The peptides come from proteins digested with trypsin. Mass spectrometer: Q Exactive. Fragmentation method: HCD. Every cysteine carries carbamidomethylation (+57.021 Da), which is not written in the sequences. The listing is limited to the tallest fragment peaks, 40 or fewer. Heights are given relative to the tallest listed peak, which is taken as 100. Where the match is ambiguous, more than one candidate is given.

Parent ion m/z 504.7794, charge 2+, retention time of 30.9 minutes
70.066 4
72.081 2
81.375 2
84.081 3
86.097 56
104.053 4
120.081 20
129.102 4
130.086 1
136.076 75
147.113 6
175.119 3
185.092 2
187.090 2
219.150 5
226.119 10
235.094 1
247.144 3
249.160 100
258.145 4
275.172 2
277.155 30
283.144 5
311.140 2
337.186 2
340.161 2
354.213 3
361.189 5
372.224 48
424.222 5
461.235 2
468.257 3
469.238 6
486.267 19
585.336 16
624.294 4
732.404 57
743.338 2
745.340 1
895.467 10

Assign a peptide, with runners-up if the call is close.
- LYFVNPQK [confident, 99%]

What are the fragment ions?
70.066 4 imm. P
72.081 2 imm. V
81.375 2 n/a
84.081 3 imm. K-17
86.097 56 imm. L/I
104.053 4 n/a
120.081 20 imm. F
129.102 4 y(1)-18
130.086 1 y(1)-17
136.076 75 imm. Y
147.113 6 y(1)
175.119 3 n/a
185.092 2 n/a
187.090 2 n/a
219.150 5 internal FV-28
226.119 10 internal PQ
235.094 1 n/a
247.144 3 internal FV
249.160 100 a(2)
258.145 4 y(2)-17
275.172 2 y(2)
277.155 30 b(2)
283.144 5 internal YF-28
311.140 2 internal YF
337.186 2 n/a
340.161 2 internal NPQ
354.213 3 y(3)-18
361.189 5 internal FVN
372.224 48 y(3)
424.222 5 b(3)
461.235 2 n/a
468.257 3 y(4)-18
469.238 6 y(4)-17
486.267 19 y(4)
585.336 16 y(5)
624.294 4 n/a
732.404 57 y(6)
743.338 2 n/a
745.340 1 n/a
895.467 10 y(7)

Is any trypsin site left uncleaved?
None were missed.